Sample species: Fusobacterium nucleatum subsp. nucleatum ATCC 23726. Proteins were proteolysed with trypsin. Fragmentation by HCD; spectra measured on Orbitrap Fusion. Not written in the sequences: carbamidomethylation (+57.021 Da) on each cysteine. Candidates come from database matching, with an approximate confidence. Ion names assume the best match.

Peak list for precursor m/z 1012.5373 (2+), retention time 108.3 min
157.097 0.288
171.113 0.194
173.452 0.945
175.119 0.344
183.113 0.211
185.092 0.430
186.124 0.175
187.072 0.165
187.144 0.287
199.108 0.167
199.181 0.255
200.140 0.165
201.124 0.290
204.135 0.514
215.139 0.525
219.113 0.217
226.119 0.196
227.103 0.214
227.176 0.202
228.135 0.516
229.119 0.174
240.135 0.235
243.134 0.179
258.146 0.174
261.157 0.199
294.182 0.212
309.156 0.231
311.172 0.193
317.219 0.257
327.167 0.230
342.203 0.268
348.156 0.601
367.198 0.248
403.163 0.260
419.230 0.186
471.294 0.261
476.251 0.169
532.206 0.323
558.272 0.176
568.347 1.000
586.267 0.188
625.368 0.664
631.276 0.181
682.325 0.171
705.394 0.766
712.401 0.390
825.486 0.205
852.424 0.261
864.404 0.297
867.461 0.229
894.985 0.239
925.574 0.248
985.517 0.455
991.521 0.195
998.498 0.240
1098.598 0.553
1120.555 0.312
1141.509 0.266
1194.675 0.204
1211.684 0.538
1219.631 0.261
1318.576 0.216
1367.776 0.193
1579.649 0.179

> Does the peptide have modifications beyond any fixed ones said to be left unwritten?
None.

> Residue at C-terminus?
Lysine [K].

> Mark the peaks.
[(568.35, "y6"), (625.37, "y7"), (1098.60, "y11"), (1211.68, "y12"), (228.14, "b2"), (204.14, "y2"), (985.52, "y10"), (712.40, "y8"), (471.29, "y5"), (317.22, "y3"), (240.14, "LSG-H2O internal"), (309.16, "GPPG internal"), (825.49, "y9"), (1367.78, "y14"), (586.27, "PSMNGV internal"), (186.12, "y2-H2O"), (258.15, "LSG internal"), (200.14, "a2")]

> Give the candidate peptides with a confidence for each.
1. LNPSMNGVILCLSGPPGIGK [0.99]